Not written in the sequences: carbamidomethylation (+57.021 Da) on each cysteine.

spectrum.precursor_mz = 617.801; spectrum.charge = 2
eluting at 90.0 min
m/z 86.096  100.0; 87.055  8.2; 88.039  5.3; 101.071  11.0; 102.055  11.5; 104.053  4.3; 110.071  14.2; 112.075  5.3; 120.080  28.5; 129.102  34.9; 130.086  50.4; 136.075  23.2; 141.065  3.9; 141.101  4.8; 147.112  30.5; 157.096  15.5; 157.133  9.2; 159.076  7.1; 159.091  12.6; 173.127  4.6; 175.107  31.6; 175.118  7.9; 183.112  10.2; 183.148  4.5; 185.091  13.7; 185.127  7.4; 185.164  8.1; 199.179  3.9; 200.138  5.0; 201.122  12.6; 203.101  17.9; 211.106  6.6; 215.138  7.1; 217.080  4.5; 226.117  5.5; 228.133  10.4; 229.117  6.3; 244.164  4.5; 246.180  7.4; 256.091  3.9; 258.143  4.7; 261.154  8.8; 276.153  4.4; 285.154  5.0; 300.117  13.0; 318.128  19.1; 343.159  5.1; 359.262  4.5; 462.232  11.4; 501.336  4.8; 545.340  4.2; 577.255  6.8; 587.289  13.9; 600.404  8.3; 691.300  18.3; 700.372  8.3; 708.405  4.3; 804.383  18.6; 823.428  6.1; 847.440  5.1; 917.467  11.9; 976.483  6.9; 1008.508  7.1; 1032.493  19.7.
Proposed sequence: TTDLLNDWEK [99%]
PTMs: none
Molecular formula: C54H83N13O20
Bond coverage: 8 of 9
Source protein: Cytoplasmic dynein 1 heavy chain 1 (DYNC1H1, A0A671V6I0)
Residues: 1252-1261
Species: Sparus aurata
Measured neutral mass: 1233.587 Da
Residues whose order the peaks leave open: none
Fragment assignments:
m/z 86.096  100.0 (imm(L/I)); 87.055  8.2 (imm(N)); 88.039  5.3 (imm(D)); 101.071  11.0 (?); 102.055  11.5 (imm(E)); 104.053  4.3 (?); 110.071  14.2 (?); 112.075  5.3 (?); 120.080  28.5 (?); 129.102  34.9 (y1-18); 130.086  50.4 (y1-17); 136.075  23.2 (?); 141.065  3.9 (?); 141.101  4.8 (?); 147.112  30.5 (y1); 157.096  15.5 (?); 157.133  9.2 (?); 159.076  7.1 (?); 159.091  12.6 (imm(W)); 173.127  4.6 (?); 175.107  31.6 (a2); 175.118  7.9 (?); 183.112  10.2 (?); 183.148  4.5 (?); 185.091  13.7 (b2-18); 185.127  7.4 (?); 185.164  8.1 (?); 199.179  3.9 (?); 200.138  5.0 (?); 201.122  12.6 (int(DL-28)); 203.101  17.9 (b2); 211.106  6.6 (?); 215.138  7.1 (?); 217.080  4.5 (int(TD)); 226.117  5.5 (?); 228.133  10.4 (?); 229.117  6.3 (int(DL)); 244.164  4.5 (?); 246.180  7.4 (?); 256.091  3.9 (?); 258.143  4.7 (y2-18); 261.154  8.8 (?); 276.153  4.4 (y2); 285.154  5.0 (?); 300.117  13.0 (b3-18); 318.128  19.1 (b3); 343.159  5.1 (int(LND)); 359.262  4.5 (?); 462.232  11.4 (y3); 501.336  4.8 (?); 545.340  4.2 (?); 577.255  6.8 (y4); 587.289  13.9 (?); 600.404  8.3 (?); 691.300  18.3 (y5); 700.372  8.3 (?); 708.405  4.3 (?); 804.383  18.6 (y6); 823.428  6.1 (?); 847.440  5.1 (?); 917.467  11.9 (y7); 976.483  6.9 (?); 1008.508  7.1 (?); 1032.493  19.7 (y8).
Likely interfering peptide: LNGQDYWLVK (2+, m/z 618.33): b2 228.133, y2 246.180, b3 285.154, y3 359.262, y4 545.340, y5 708.405, y6 823.428, y8 1008.508

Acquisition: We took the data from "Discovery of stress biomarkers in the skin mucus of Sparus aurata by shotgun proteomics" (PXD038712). Sample organism: Sparus aurata. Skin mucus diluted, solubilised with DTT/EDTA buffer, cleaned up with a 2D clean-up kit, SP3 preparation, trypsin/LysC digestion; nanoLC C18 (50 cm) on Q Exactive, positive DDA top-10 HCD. Conditions of this sample: material: skin mucus; treatment: hypoxia. Peptides were generated by digestion with trypsin. Source instrument: Q Exactive.